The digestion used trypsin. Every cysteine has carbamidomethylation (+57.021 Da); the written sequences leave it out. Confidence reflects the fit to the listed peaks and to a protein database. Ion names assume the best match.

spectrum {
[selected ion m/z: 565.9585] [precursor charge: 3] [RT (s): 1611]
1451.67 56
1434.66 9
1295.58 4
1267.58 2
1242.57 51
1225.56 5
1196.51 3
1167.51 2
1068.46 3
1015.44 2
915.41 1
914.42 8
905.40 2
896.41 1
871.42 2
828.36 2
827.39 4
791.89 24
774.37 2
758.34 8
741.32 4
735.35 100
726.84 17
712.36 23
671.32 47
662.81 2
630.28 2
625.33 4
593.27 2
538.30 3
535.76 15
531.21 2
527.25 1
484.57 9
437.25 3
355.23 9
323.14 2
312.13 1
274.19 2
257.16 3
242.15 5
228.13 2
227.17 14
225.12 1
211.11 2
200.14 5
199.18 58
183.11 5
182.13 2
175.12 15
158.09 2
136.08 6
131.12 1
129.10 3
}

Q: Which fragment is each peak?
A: 175.12 y1 +R, 274.19 y2 +V, 437.25 y3 +Y, 538.30 y4 +T, 625.33 y5 +S, 712.36 y6 +S, 827.39 y7 +D, 914.42 y8 +S, 535.76 y9 2+ +R, 593.27 y10 2+ +D, 1242.57 y11 +G, 671.32 y12 2+ +V, 735.35 y13 2+ +Q, 791.89 y14 2+ +I, 227.17 b2 +II, 355.23 b3 +Q, 158.09 y1-NH3, 257.16 y2-NH3, 896.41 y8-H2O, 527.25 y9-NH3 2+, 662.81 y12-NH3 2+, 1451.67 y13-H2O, 726.84 y13-NH3 2+, 199.18 a2, 200.14 int(QV-CO), 228.13 int(QV), 242.15 int(IQ), 136.08 Imm-Y

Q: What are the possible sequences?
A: IIQVGDRSDSSTYVR (0.99)

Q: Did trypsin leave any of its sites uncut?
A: 1: after R7.

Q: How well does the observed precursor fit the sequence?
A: Computed m/z 565.9602, giving -3.0 ppm error.